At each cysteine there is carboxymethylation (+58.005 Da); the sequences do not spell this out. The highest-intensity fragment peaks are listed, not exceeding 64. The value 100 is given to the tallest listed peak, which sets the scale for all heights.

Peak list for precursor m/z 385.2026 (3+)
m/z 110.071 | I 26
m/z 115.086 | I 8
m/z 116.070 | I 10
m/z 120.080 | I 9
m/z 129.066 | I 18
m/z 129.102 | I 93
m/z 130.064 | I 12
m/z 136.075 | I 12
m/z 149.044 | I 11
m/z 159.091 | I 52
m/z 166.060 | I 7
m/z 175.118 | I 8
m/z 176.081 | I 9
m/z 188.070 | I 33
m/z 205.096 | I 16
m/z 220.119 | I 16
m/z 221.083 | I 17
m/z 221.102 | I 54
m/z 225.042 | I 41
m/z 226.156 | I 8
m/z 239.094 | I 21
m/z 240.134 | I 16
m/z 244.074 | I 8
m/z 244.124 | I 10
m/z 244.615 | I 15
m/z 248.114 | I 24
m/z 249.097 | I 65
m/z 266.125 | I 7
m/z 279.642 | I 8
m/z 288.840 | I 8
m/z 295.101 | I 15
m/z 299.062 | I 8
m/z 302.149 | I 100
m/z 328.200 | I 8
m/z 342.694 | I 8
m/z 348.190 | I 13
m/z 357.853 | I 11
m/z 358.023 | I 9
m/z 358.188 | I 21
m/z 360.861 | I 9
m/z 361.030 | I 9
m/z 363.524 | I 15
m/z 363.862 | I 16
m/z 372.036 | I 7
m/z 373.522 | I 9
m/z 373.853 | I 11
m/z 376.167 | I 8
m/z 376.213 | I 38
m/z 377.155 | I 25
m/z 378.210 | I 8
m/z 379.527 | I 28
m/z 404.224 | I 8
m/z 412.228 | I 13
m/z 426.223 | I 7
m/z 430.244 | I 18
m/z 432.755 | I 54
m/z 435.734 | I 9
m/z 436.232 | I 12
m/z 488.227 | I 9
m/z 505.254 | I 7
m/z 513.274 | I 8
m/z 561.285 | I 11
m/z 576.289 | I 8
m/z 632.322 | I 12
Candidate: QHQKAMKPW
Match confidence: 0.99
PTMs: none
Elemental formula: C52H80N16O12S
Calculated monoisotopic mass: 1152.5862 Da
Error: -0.2 ppm
Bond coverage: 7 of 8
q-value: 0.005
Protein match: Alpha-S2-casein (CSN1S2, P02663)
Precursor neutral mass: 1152.586 Da
Order not fixed by the main ion series: Q3-K4
Annotation: y1 = 205.096, y2 = 302.149, y3 = 430.244, y4 = 561.285, y5 = 632.322, y8++ = 513.274, b2 = 266.125, y7-NH3++ = 436.232, b2-H2O = 248.114, b2-NH3 = 249.097, b3-NH3 = 377.155, b4-NH3 = 505.254, b5-NH3 = 576.289, parent-NH3+++ = 379.527, internal-QKA = 328.200, immonium H = 110.071, immonium W = 159.091

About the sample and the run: Sample origin: Homo sapiens. Experimental condition: material: sperm; extract: acid-extracted protamines, gel bands of protamine 1 and 2. Protein digestion was performed with chymotrypsin. Acquired on Orbitrap Fusion Lumos.